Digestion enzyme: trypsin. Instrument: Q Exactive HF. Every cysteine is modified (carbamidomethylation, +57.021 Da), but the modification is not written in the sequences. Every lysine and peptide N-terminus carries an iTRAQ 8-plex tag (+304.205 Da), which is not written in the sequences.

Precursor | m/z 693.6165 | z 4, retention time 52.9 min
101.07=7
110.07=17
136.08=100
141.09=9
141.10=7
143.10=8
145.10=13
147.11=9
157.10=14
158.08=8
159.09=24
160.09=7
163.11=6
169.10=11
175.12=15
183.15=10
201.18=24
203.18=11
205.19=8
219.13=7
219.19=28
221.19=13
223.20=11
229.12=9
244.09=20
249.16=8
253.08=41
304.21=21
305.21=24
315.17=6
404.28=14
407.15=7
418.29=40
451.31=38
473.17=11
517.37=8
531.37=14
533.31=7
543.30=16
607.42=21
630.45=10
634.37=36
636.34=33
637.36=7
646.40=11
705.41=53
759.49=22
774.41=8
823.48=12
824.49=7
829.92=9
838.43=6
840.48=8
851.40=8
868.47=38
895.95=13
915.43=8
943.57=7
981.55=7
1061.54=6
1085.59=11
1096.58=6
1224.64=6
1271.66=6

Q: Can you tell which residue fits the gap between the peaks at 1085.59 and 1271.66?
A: Spacing 186.07 -> tryptophan (W), residue mass 186.08.

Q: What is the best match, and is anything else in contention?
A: ITDAYLDQYLWYEADKR
Posterior probability: 99%

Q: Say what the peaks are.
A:
- imm Q, 101.07
- imm Y, 136.08
- imm W, 159.09
- y1, 175.12
- LD internal, 229.12
- DQ internal, 244.09
- y2^2+, 304.21
- DQY internal, 407.15
- b1, 418.29
- y6^2+, 543.30
- y2, 607.42
- b3, 634.37
- y7^2+, 636.34
- b4, 705.41
- y9^2+, 774.41
- y10-NH3^2+, 829.92
- y10^2+, 838.43
- a5, 840.48
- b5, 868.47
- y11^2+, 895.95
- b6, 981.55
- y6, 1085.59
- b7, 1096.58
- b8, 1224.64
- y7, 1271.66